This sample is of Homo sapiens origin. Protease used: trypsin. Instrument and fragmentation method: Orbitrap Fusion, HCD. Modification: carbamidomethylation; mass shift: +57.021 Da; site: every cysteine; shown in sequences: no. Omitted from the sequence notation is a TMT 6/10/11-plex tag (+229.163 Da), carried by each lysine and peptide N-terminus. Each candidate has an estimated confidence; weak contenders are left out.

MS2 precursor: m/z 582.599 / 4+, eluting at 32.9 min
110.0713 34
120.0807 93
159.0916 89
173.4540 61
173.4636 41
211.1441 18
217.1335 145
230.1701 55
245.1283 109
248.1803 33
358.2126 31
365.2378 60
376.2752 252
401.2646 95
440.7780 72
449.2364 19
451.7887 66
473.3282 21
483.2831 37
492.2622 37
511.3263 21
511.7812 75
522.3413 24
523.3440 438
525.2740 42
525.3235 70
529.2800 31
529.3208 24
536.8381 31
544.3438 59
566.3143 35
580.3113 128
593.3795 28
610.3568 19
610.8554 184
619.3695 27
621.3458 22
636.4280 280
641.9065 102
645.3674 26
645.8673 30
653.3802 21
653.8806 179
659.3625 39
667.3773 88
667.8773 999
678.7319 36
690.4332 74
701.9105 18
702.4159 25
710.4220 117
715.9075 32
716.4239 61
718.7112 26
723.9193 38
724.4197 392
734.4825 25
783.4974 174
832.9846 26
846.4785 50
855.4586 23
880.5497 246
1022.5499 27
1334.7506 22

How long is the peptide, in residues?
A total of 14 residues.

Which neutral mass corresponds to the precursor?
2326.367 Da; that is (m/z − 1.00728) times 4.

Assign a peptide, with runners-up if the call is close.
VKDTFNGNLPFLFK
Chance of being right: 99%

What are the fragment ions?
{"120.0807": "immonium F", "211.1441": "internal-LP", "217.1335": "internal-PF-CO", "230.1701": "whole tag", "245.1283": "internal-PF", "358.2126": "internal-LPF", "376.2752": "y1", "401.2646": "b3^2+", "440.7780": "y5^2+", "451.7887": "b4^2+", "523.3440": "y2", "525.3235": "b5^2+", "610.8554": "b7^2+", "636.4280": "y3", "659.3625": "b8-NH3^2+", "667.8773": "b8^2+", "715.9075": "b9-NH3^2+", "724.4197": "b9^2+", "783.4974": "y4", "846.4785": "b11^2+", "880.5497": "y5", "1334.7506": "b8"}

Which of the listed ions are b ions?
b3, b4, b5, b7, b8, b9 and b11.

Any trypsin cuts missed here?
Missed after K2; count 1.